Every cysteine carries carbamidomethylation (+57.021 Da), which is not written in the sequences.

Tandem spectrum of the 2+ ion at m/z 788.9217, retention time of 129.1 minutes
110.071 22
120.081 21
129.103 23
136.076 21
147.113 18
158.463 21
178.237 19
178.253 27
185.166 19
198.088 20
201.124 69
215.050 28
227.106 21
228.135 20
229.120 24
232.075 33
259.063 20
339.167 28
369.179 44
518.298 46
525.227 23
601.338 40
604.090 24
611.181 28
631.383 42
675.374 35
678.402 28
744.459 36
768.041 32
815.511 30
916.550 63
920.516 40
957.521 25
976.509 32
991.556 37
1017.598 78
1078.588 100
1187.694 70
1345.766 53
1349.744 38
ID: ACGTGLTTALLSNLGK
Reliability: high, 99%
Runners-up: none close
Calculated monoisotopic mass: 1575.8290 Da; Precursor mass error: -0.1 ppm; Share of listed intensity explained: 35%; Backbone bonds with an ion: 9 of 15; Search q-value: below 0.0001; Protein: DNA polymerase V (CELE_K04C2.2, Q21210); Precursor neutral mass: 1575.829 Da
Matched peaks: y1 = 147.113, y5 = 518.298, y6 = 631.383, y7 = 744.459, y8 = 815.511, y9 = 916.550, y10 = 1017.598, y12 = 1187.694, y14 = 1345.766, b2 = 232.075, y1-H2O = 129.103

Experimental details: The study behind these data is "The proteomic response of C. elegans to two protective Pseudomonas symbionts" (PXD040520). Sample species: Caenorhabditis elegans. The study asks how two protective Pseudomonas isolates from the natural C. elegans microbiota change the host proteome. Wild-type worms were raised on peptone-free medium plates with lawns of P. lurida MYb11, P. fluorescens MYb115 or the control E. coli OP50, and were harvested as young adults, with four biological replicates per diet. The digest was prepared with trypsin. Spectra were recorded on Orbitrap Fusion Lumos using HCD fragmentation.